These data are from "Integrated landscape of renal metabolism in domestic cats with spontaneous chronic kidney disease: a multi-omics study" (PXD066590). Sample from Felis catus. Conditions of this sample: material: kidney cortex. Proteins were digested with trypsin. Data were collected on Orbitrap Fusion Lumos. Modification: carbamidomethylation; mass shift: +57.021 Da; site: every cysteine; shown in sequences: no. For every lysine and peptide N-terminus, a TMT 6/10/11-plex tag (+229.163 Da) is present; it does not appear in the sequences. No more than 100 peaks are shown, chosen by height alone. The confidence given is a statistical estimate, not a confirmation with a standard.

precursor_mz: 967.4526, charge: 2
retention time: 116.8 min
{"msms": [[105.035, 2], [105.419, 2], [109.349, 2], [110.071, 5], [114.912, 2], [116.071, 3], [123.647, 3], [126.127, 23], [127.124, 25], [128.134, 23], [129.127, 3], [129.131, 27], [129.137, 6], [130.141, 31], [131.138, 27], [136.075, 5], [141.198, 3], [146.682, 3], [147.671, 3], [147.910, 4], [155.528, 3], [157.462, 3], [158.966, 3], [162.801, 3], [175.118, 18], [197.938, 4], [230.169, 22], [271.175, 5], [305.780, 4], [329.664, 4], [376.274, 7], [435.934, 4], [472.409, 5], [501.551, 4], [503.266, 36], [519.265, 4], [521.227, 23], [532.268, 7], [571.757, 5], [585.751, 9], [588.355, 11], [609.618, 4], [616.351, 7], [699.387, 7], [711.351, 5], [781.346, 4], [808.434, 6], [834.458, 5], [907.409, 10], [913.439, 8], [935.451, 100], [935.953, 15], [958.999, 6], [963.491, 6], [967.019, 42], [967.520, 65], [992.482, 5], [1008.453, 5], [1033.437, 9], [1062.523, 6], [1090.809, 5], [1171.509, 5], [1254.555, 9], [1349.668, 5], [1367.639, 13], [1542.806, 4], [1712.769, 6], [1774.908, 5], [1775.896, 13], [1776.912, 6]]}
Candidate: GTDIM(+15.99)YTGTLDCWR - 99%
Mods: oxidation on M5 | Chemical formula: C80[13C]4H129N20[15N]O27S2 | Precursor error: -0.3 ppm | Intensity explained: 60% | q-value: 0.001 | Organism: Felis catus | Residues whose order the peaks leave open: G1-D3, G8-D11, C12-W13
Ion assignments:
ion	m/z
reporter	126.127
reporter	127.124
reporter	128.134
reporter	129.127
reporter	129.131
reporter	129.137
reporter	130.141
reporter	131.138
imm Y	136.075
y1	175.118
whole tag	230.169
b3	503.266
y3	521.227
a4	588.355
b4	616.351
b5-CH4SO	699.387
y7	907.409
parent-CH4SO²⁺	935.451
parent-CH4SO²⁺+i	935.953
b7-CH4SO	963.491
y8	1008.453
y9	1171.509
y10-CH4SO	1254.555
b11-CH4SO	1349.668
y11-CH4SO	1367.639